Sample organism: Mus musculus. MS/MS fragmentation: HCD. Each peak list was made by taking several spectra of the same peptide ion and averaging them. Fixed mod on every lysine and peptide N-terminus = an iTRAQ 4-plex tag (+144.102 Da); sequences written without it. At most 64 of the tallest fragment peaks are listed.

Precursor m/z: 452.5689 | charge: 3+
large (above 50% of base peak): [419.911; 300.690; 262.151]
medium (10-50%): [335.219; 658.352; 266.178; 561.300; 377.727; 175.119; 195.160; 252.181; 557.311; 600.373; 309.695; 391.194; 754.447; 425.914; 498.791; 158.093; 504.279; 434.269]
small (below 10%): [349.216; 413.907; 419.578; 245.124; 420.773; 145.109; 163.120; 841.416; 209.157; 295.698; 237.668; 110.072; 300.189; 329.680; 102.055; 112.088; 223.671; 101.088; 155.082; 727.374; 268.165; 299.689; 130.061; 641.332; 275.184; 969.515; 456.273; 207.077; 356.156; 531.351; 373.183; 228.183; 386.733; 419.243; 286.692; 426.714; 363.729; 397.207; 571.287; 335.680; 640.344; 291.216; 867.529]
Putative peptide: KGGS(+79.97)PGLESR
Conf.: confident, 99%
PTMs: phosphorylation on S4
Chemical formula: C48[13C]6H95N16[15N]2O20P
Monoisotopic mass: 1354.6850 Da
Intensity explained: 72%
Bond coverage: 9 of 9
Protein match: Polyhomeotic-like protein 3 (Phc3, Q8CHP6)
Residues: 266-275
Residues whose order the peaks leave open: none
Peak annotations: y1 = 175.12; y2 = 262.15; y3 = 391.19; y4 = 504.28; y5 = 561.30; y6 = 658.35; y6^2+ = 329.68; b1^2+ = 209.16; b2^2+ = 237.67; b3 = 531.35; b3^2+ = 266.18; b6^2+ = 426.71; y1-NH3 = 158.09; y2-NH3 = 245.12; y3-H2O = 373.18; y6-H2O = 640.34; y6-NH3 = 641.33; y7-H3PO4 = 727.37; y9-H3PO4 = 841.42; b4-H3PO4 = 600.37; b4-H3PO4^2+ = 300.69; b5-H3PO4^2+ = 349.22; b6-H3PO4 = 754.45; b6-H3PO4^2+ = 377.73; b7-H3PO4 = 867.53; b7-H3PO4^2+ = 434.27; b8-H3PO4^2+ = 498.79; parent-H3PO4^3+ = 419.91; int PG = 155.08; int PGL = 268.17; int PGLE = 397.21; Imm-E = 102.06; Imm-R-NH3 = 112.09; tag ion = 145.11